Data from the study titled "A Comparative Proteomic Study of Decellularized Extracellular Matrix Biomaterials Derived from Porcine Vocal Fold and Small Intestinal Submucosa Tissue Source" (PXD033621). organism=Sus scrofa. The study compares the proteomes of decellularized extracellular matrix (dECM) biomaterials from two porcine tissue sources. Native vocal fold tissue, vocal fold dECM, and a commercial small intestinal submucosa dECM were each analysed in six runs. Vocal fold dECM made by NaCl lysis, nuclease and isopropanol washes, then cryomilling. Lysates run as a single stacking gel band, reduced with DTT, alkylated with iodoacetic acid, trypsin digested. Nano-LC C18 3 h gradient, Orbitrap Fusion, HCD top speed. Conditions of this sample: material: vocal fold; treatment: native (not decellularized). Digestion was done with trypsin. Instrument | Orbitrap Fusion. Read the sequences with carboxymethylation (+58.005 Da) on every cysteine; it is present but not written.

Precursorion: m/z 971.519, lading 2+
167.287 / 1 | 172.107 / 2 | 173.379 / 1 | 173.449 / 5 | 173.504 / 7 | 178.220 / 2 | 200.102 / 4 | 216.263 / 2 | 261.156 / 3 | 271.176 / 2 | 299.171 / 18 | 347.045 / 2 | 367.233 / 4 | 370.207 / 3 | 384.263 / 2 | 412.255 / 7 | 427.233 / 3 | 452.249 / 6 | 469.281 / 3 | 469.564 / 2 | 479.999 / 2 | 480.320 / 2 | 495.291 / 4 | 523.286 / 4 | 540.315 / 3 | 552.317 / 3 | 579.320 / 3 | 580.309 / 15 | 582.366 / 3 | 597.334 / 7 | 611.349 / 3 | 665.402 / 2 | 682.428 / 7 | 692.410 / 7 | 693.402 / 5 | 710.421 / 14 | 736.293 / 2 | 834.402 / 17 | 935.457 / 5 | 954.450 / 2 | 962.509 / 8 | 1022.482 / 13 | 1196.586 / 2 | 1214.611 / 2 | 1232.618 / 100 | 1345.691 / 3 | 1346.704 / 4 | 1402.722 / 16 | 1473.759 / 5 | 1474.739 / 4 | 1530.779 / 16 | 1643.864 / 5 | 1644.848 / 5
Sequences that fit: {"QAVLGAGLPISTPCTTINK": "99%"}
PTMs: only the fixed ones
Formula: C84H144N22O28S
Calculated mass: 1941.0241 Da
Share of listed intensity explained: 81%
Cleavages seen: 11 of 18
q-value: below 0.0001
Protein: Acetyl-CoA acetyltransferase, mitochondrial (ACAT1, A0A4X1UYA3)
Taxon: Sus scrofa
Observed mass: 1941.023 Da
Residues the ladder does not order: Q1-A2, P9-I10, P13-I17, N18-K19
Explained peaks:
172.107 a2
200.102 b2
261.156 y2
271.176 a3
299.171 b3
384.263 a4
412.255 b4
452.249 b5-NH3
469.281 b5
523.286 b6-NH3
540.315 b6
579.320 b7-H2O
580.309 b7-NH3
597.334 b7
682.428 a8
692.410 b8-H2O
710.421 b8
834.402 y7
935.457 y8
962.509 prec-H2O++
1022.482 y9
1214.611 y11-H2O
1232.618 y11
1345.691 y12
1346.704 y12 13C
1402.722 y13
1473.759 y14
1530.779 y15
1643.864 y16